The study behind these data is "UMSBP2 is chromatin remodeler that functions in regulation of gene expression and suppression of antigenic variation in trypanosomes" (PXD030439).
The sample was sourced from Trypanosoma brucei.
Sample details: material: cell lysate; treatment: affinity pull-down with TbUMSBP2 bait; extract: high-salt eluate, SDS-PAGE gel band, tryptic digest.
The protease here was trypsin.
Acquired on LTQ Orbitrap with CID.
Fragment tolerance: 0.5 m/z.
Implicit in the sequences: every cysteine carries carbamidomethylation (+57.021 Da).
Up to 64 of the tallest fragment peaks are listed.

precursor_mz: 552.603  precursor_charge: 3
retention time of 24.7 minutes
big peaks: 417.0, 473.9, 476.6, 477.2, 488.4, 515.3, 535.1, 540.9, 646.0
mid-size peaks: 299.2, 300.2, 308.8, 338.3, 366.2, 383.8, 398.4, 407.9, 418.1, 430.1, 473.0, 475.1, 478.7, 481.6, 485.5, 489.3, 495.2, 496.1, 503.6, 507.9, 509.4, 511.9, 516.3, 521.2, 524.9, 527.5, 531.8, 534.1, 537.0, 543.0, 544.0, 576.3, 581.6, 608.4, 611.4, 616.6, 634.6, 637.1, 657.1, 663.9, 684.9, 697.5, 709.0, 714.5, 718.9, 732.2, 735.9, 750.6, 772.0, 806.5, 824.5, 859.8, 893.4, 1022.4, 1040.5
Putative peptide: [+42.0106]-ADHELSESEKAIER
Assignment confidence: 0.99
Lower-ranked matches: n/a
PTMs: acetylation on the N-terminus
Formula: C68H110N20O28
Intensity explained: 42%
Bond coverage: 9 of 13
Taxon: Trypanosoma brucei
Stretches of unproven order: S8-E9, A11-R14
Ions assigned: 488.4 [y4], 616.6 [y5], 417.0 [y7^2], 481.6 [y8^2], 524.9 [y9^2], 581.6 [y10^2], 646.0 [y11^2], 714.5 [y12^2], 476.6 [y12^3], 772.0 [y13^2], 515.3 [y13^3], 366.2 [b3], 495.2 [b4], 608.4 [b5], 824.5 [b7], 1040.5 [b9], 407.9 [y7-H2O^2], 511.9 [b9-H2O^2], 338.3 [a3], 489.3 [y4+i], 496.1 [b4+i]